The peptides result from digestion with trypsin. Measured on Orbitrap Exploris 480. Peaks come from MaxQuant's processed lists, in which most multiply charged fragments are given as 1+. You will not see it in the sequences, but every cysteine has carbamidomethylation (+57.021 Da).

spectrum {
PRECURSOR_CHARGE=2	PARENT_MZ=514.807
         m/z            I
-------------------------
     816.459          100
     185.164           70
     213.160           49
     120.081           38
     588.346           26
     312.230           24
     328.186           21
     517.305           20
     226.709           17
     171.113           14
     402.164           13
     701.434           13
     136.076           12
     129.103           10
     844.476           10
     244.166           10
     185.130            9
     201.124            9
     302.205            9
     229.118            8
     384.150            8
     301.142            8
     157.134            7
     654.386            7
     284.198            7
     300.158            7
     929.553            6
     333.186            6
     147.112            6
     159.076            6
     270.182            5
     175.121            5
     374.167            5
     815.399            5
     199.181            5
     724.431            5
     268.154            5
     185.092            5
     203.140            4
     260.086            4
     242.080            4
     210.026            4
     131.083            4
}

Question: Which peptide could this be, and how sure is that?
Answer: VIDLAALASR (prob. 99%)

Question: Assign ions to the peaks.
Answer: 131.08: int. AS-CO | 157.13: int. LA-CO | 159.08: int. AS | 175.12: y1 | 185.13: int. LA | 185.16: a2 | 201.12: int. ID-CO | 213.16: b2 | 229.12: int. ID | 300.16: int. DLA | 328.19: b3 | 333.19: y3 | 517.31: y5 | 588.35: y6 | 701.43: y7 | 816.46: y8 | 929.55: y9

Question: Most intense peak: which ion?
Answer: Identity of m/z 816.459: y8 - the last 8 residues (DLAALASR), charge 1+.